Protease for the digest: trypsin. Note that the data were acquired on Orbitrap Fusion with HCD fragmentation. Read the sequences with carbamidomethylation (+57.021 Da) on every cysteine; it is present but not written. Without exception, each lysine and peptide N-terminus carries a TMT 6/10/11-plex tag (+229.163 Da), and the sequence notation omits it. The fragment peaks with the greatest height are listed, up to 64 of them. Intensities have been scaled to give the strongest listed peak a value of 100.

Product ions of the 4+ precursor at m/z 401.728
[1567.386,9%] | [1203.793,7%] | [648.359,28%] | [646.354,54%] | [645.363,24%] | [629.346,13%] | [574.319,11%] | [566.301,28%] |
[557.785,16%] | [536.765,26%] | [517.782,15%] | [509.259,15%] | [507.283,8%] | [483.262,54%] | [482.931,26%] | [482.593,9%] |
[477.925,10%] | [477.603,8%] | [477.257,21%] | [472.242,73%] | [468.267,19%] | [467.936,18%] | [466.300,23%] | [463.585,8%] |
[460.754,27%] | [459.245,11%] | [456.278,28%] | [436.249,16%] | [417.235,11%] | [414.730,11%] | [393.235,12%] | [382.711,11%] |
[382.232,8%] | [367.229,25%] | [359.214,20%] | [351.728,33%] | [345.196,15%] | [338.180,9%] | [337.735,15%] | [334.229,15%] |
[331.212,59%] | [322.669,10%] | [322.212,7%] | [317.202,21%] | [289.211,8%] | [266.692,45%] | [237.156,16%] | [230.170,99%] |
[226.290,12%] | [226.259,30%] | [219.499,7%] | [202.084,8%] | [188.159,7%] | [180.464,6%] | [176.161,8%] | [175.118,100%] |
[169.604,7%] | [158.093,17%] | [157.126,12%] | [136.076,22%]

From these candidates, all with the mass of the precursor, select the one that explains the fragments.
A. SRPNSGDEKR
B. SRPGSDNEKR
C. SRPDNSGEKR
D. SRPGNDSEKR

SRPNSGDEKR, option A. b and y ions matched to peaks: 12 for A, 10 for B, 10 for C and 10 for D.

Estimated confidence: almost certain
Fragment assignments: 158.093 is y1-NH3; 175.118 is y1; 202.084 is internal NS; 230.170 is intact tag; 237.156 is b2++; 266.692 is y2++; 289.211 is a1; 317.202 is b1; 322.212 is y3-H2O++; 331.212 is y3++; 414.730 is b6++; 417.235 is y5++; 456.278 is b2-NH3; 460.754 is y6++; 472.242 is b7++; 509.259 is y7-NH3++; 517.782 is y7++; 536.765 is b8++; 557.785 is y8-NH3++; 566.301 is y8++